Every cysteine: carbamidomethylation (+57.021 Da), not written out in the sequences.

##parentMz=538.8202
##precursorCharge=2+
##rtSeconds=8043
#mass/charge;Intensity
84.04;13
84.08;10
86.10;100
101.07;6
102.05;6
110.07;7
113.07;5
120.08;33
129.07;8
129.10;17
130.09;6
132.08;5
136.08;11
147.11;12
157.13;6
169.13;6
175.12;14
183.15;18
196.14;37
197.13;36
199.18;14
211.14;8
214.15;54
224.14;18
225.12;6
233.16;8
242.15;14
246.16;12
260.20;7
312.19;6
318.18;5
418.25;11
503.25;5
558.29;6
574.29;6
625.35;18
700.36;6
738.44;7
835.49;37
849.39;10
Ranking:
* QLPLTTYLK, probability 99%
Modified residues: none
Chemical formula: C51H85N11O14
Calculated mass: 1075.6277 Da
Mass error: -1.8 ppm
Matched intensity: 62%
Backbone bonds with an ion: 5 of 8
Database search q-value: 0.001
Peak assignments:
- y1, 147.11
- y2, 260.20
- y5, 625.35
- y6, 738.44
- y7, 835.49
- y7^2+, 418.25
- b2, 242.15
- y1-H2O, 129.10
- y1-NH3, 130.09
- b2-H2O, 224.14
- b2-NH3, 225.12
- a1, 101.07
- a2, 214.15
- int. LP-CO, 183.15
- int. LP, 211.14
- int. PLT, 312.19
- Imm-Q-NH3, 84.04
- Imm-K-NH3, 84.08
- Imm-L/I, 86.10
- Imm-Y, 136.08

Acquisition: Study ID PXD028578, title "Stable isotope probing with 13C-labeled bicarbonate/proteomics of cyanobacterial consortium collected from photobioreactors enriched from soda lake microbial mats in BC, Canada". Organism of origin: Phormidium sp. OSCR. Experimental condition: material: cell pellet; treatment: 13C-bicarbonate (2% 13C); setting: stirred photobioreactor, 16:8 h light:dark. For digestion, trypsin was used. Peptides were fragmented with HCD and the spectra were recorded on Q Exactive.